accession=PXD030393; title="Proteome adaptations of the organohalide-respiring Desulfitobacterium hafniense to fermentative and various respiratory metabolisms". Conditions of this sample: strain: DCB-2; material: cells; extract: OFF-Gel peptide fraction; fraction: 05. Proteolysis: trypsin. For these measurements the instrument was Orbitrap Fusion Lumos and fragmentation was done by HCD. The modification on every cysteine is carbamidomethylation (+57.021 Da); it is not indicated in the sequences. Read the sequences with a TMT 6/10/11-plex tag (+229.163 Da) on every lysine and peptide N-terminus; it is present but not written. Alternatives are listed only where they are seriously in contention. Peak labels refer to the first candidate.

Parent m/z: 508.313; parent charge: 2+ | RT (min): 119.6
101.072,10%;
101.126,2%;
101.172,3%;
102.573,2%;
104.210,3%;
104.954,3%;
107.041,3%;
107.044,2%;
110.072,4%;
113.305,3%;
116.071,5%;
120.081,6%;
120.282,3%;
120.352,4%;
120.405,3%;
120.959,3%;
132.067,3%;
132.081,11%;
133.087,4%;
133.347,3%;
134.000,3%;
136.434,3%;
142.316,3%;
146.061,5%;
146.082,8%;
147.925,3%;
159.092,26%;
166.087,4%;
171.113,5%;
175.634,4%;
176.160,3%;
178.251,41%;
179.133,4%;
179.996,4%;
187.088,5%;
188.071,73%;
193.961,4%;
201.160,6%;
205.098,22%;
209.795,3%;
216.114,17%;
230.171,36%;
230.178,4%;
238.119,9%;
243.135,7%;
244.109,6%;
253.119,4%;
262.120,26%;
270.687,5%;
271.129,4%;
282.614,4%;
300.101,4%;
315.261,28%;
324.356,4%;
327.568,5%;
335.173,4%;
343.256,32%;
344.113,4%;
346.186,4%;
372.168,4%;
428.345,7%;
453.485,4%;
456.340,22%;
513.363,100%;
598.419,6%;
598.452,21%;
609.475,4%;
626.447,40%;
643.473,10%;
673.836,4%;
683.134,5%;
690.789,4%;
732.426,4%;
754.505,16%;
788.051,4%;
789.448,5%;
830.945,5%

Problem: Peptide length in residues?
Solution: It contains 7 residues.

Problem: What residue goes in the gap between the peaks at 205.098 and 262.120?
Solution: Gap: 57.022 | Match: glycine (G) | Residue mass: 57.021

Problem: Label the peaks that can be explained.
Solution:
- y1 +W, 205.098
- y2 +G, 262.120
- b1 +I, 343.256
- b2 +I, 456.340
- b3 +G, 513.363
- b4 +L, 626.447
- b5 +Q, 754.505
- y1-H2O, 187.088
- y2-H2O, 244.109
- y3-H2O, 372.168
- a1, 315.261
- a2, 428.345
- a4, 598.452
- int. IG, 171.113
- imm(Q), 101.072
- imm(W), 159.092
- whole tag, 230.171

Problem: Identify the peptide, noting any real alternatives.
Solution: IIGLQGW
Est. probability: 98%

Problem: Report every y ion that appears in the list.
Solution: y1 and y2.

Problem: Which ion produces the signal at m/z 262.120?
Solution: That peak, m/z 262.120, is y2: the last 2 residues (GW), charge 1+.